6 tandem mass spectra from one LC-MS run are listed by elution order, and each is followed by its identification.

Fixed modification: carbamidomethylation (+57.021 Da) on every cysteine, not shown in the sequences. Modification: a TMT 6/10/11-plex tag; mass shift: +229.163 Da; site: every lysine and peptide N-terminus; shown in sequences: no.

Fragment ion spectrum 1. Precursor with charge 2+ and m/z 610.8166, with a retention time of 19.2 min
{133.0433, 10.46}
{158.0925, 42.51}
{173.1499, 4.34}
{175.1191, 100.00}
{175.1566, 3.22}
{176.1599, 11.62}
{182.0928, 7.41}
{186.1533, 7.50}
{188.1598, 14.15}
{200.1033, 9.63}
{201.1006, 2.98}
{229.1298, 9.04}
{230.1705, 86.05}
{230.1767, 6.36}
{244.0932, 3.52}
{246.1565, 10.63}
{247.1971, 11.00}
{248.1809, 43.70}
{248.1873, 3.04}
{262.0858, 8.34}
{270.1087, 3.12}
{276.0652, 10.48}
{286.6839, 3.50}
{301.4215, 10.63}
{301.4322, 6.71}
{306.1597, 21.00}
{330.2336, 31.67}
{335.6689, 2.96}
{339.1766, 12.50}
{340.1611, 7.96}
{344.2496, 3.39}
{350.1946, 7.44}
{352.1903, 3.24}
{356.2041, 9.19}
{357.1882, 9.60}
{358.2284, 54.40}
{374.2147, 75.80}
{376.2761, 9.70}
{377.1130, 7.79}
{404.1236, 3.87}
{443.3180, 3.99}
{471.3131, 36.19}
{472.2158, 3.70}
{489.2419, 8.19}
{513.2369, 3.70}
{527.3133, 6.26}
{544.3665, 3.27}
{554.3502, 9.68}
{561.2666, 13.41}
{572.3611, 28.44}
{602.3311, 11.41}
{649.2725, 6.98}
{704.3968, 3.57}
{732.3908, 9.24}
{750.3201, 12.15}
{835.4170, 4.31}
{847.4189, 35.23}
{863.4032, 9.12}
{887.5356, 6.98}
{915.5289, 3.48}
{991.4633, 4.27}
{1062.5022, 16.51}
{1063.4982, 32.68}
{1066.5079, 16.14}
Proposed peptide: QLTCDQAR
P(correct): 99%
Also possible: none found
Mods: only the fixed ones; Molecular formula: C46[13C]4H86N15[15N]O17S; Bond coverage: 7 of 7; Protein's organism: Mus musculus; Observed mass: 1219.619 Da; Residues the ladder does not order: none
Ion assignments: 133.04 immonium C(cam) | 158.09 y1-NH3+ | 175.12 y1+ | 200.10 internal QA | 229.13 y2-NH3+ | 230.17 cleaved tag | 244.09 internal DQ | 246.16 y2+ | 262.09 internal TC | 276.07 internal CD | 330.23 a1+ | 356.20 y3-H2O+ | 357.19 y3-NH3+ | 358.23 b1+ | 374.21 y3+ | 377.11 internal TCD | 404.12 internal CDQ | 443.32 a2+ | 471.31 b2+ | 472.22 y4-NH3+ | 489.24 y4+ | 544.37 a3+ | 554.35 b3-H2O+ | 572.36 b3+ | 649.27 y5+ | 704.40 a4+ | 732.39 b4+ | 750.32 y6+ | 847.42 b5+ | 863.40 y7+

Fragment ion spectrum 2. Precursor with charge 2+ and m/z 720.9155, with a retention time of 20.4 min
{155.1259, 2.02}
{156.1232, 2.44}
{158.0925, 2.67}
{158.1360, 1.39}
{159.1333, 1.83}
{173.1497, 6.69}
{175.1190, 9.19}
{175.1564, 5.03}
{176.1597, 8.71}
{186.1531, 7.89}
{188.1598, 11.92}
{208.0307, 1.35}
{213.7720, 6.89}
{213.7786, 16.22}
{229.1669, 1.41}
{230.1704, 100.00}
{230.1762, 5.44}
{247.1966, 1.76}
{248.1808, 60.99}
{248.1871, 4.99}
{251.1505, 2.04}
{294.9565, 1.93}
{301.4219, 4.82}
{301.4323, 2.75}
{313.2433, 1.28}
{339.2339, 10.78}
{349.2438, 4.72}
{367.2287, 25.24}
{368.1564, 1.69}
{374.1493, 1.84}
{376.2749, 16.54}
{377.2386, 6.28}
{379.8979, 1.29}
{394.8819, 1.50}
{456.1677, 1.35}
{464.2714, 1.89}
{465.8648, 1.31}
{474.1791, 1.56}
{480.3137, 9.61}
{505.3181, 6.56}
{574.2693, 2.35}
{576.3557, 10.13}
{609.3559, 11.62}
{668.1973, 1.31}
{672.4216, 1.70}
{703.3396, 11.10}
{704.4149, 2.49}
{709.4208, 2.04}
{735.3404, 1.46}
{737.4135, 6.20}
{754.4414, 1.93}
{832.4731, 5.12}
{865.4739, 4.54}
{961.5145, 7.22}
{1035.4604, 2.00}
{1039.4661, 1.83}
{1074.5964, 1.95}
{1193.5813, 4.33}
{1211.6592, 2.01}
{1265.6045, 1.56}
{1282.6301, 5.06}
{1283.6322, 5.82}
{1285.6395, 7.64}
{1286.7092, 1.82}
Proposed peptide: HLEQQAEK
P(correct): 99%
Also possible: none found
Mods: only the fixed ones; Molecular formula: C57[13C]8H107N15[15N]2O19; Bond coverage: 7 of 7; Protein's organism: Mus musculus; Observed mass: 1439.816 Da; Residues the ladder does not order: none
Ion assignments: 230.17 cleaved tag | 339.23 a1+ | 367.23 b1+ | 376.27 y1+ | 480.31 b2+ | 505.32 y2+ | 576.36 y3+ | 609.36 b3+ | 704.41 y4+ | 709.42 a4+ | 737.41 b4+ | 832.47 y5+ | 865.47 b5+ | 961.51 y6+ | 1074.60 y7+

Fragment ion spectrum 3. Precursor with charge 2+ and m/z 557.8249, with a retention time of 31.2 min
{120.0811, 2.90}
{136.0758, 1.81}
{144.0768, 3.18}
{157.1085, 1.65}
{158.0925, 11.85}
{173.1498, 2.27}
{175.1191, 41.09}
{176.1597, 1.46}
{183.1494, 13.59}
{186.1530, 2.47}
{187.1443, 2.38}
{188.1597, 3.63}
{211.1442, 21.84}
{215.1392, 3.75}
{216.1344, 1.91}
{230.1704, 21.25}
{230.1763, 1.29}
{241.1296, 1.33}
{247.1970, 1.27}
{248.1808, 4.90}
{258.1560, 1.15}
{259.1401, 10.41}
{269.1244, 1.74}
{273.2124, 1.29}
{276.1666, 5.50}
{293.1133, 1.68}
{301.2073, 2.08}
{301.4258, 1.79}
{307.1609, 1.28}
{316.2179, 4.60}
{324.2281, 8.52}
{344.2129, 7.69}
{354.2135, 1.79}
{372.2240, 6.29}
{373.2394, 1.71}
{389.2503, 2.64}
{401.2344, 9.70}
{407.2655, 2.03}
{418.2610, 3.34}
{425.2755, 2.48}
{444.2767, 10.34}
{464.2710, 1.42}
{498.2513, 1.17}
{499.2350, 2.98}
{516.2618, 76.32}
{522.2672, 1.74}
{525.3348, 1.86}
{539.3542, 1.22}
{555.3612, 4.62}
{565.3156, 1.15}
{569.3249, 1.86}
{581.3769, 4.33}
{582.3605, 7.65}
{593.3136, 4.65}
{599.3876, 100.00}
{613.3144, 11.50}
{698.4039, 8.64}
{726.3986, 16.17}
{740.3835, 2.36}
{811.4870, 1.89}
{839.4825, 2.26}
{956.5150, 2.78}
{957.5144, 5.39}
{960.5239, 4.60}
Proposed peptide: NGDPLLTR
P(correct): 99%
Also possible: none found
Mods: only the fixed ones; Molecular formula: C45[13C]4H84N13[15N]O15; Bond coverage: 7 of 7; Protein's organism: Mus musculus; Observed mass: 1113.635 Da; Residues the ladder does not order: none
Ion assignments: 157.11 y1-H2O+ | 158.09 y1-NH3+ | 175.12 y1+ | 183.15 internal PL-CO | 187.14 internal LT-CO | 211.14 internal PL | 215.14 internal LT | 230.17 cleaved tag | 258.16 y2-H2O+ | 259.14 y2-NH3+ | 276.17 y2+ | 316.22 a1+ | 324.23 internal PLL | 344.21 b1+ | 372.22 y3-NH3+ | 373.24 a2+ | 389.25 y3+ | 401.23 b2+ | 425.28 internal PLLT | 498.25 b3-H2O+ | 499.24 b3-NH3+ | 516.26 b3+ | 581.38 y5-H2O+ | 582.36 y5-NH3+ | 599.39 y5+ | 613.31 b4+ | 698.40 a5+ | 726.40 b5+ | 811.49 a6+ | 839.48 b6+

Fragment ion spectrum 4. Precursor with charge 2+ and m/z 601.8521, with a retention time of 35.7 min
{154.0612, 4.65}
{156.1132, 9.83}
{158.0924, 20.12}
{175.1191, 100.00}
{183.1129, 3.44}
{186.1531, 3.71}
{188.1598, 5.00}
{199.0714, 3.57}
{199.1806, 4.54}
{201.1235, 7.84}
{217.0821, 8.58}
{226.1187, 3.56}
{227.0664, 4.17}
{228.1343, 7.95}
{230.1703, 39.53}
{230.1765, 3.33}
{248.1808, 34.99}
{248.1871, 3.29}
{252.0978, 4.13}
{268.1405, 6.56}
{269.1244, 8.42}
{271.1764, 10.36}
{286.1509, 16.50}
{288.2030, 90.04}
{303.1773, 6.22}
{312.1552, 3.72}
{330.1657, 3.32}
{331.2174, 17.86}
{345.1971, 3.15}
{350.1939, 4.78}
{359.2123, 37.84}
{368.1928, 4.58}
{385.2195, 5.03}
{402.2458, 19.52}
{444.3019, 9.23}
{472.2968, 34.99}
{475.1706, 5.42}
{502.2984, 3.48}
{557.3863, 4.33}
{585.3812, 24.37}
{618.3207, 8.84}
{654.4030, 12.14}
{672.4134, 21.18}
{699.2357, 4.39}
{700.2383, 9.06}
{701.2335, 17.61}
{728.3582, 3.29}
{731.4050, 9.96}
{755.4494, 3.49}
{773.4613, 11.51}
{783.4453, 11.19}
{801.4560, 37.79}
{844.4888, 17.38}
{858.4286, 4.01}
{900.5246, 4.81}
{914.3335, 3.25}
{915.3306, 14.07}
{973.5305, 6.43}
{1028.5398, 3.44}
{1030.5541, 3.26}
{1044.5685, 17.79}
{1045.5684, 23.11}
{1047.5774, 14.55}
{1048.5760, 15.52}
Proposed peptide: EIISEVQR
P(correct): 99%
Also possible: none found
Mods: only the fixed ones; Molecular formula: C49[13C]4H92N13[15N]O17; Bond coverage: 7 of 7; Protein's organism: Mus musculus; Observed mass: 1201.690 Da; Residues the ladder does not order: none
Ion assignments: 158.09 y1-NH3+ | 175.12 y1+ | 183.11 internal IS-H2O | 199.07 internal SE-H2O | 201.12 internal IS | 217.08 internal SE | 228.13 internal VQ | 230.17 cleaved tag | 286.15 y2-NH3+ | 303.18 y2+ | 312.16 internal ISE-H2O | 330.17 internal ISE | 331.22 a1+ | 359.21 b1+ | 385.22 y3-NH3+ | 402.25 y3+ | 444.30 a2+ | 472.30 b2+ | 557.39 a3+ | 585.38 b3+ | 618.32 y5+ | 654.40 b4-H2O+ | 672.41 b4+ | 731.41 y6+ | 773.46 a5+ | 783.45 b5-H2O+ | 801.46 b5+ | 844.49 y7+ | 900.52 b6+

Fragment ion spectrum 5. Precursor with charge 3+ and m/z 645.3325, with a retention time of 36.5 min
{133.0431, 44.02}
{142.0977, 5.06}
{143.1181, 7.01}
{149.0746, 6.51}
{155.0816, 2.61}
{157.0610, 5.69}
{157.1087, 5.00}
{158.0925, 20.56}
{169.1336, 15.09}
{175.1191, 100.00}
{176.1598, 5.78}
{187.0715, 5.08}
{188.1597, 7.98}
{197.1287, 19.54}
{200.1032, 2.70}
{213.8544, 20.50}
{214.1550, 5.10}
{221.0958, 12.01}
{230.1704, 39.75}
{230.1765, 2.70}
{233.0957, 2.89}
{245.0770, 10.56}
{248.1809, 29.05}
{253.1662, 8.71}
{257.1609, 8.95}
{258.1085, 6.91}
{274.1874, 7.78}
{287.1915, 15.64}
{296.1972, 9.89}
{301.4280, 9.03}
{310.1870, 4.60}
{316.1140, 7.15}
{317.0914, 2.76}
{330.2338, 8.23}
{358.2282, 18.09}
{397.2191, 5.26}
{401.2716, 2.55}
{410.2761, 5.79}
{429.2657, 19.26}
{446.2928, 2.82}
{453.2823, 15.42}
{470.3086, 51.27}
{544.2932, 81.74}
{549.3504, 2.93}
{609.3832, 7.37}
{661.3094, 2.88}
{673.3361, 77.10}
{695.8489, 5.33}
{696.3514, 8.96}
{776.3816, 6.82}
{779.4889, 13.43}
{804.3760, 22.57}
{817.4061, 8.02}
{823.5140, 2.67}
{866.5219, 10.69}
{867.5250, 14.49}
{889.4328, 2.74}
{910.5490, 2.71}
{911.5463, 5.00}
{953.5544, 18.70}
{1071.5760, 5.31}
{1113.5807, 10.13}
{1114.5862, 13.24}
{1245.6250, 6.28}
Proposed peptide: GAADEMCSSGLRPVVR
P(correct): 99%
Also possible: none found
Mods: only the fixed ones; Molecular formula: C76[13C]4H137N24[15N]O26S2; Bond coverage: 9 of 15; Protein's organism: Mus musculus; Observed mass: 1932.976 Da; Residues the ladder does not order: C7-R12, P13-V14
Ion assignments: 133.04 immonium C(cam) | 157.11 y1-H2O+ | 158.09 y1-NH3+ | 169.13 internal PV-CO | 175.12 y1+ | 187.07 internal AD | 197.13 internal PV | 230.17 cleaved tag | 245.08 internal DE | 257.16 y2-NH3+ | 258.11 internal AAD | 274.19 y2+ | 287.19 b1+ | 296.20 internal PVV | 316.11 internal ADE | 330.23 a2+ | 358.23 b2+ | 401.27 a3+ | 429.27 b3+ | 453.28 y4-NH3+ | 470.31 y4+ | 544.29 b4+ | 609.38 y5-NH3+ | 673.34 b5+ | 695.85 y12++ | 696.35 y12++ 13C | 776.38 a6+ | 779.49 y7-NH3+ | 804.38 b6+ | 866.52 y8-NH3+ | 953.55 y9-NH3+ | 1113.58 y10-NH3+ | 1114.59 y10-NH3+ 13C

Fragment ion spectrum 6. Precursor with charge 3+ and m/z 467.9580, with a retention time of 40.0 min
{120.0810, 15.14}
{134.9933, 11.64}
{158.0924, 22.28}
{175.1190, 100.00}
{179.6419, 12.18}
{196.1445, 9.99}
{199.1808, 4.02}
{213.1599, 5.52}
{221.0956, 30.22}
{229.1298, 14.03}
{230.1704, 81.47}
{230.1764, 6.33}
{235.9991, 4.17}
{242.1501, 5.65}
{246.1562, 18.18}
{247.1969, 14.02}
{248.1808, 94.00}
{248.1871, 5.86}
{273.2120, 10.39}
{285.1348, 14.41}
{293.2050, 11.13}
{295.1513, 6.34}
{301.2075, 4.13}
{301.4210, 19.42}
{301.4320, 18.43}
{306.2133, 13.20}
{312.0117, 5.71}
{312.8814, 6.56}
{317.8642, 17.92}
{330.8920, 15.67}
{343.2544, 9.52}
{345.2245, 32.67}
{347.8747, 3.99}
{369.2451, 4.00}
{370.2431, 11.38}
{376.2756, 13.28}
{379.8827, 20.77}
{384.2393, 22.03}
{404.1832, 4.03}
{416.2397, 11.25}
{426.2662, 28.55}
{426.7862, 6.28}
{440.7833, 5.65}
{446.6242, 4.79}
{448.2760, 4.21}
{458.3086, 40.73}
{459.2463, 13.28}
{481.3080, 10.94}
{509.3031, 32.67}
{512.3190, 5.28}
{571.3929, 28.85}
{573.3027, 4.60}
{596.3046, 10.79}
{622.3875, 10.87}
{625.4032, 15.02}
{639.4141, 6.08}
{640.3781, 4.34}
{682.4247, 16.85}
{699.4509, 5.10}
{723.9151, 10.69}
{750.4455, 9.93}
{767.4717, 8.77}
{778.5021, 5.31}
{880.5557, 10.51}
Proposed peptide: RGM(+15.99)IQLIVAR
P(correct): 99%
Also possible: none found
Mods: oxidation on M3; Molecular formula: C58[13C]4H113N18[15N]O15S; Bond coverage: 6 of 9; Protein's organism: Mus musculus; Observed mass: 1400.852 Da; Residues the ladder does not order: R1-I4
Ion assignments: 158.09 y1-NH3+ | 175.12 y1+ | 229.13 y2-NH3+ | 230.17 cleaved tag | 246.16 y2+ | 345.22 y3+ | 416.24 b5++ | 426.27 b2-NH3+ | 446.62 p-CH4SO+++ | 458.31 y4+ | 571.39 y5+ | 573.30 b3-NH3+ | 639.41 b4-CH4SO+ | 682.42 y6-NH3+ | 699.45 y6+ | 767.47 b5-CH4SO+ | 880.56 b6-CH4SO+

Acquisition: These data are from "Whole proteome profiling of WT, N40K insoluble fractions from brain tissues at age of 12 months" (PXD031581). Sample organism: Mus musculus. Digestion of the proteins employed trypsin. Measured on Q Exactive HF (HCD).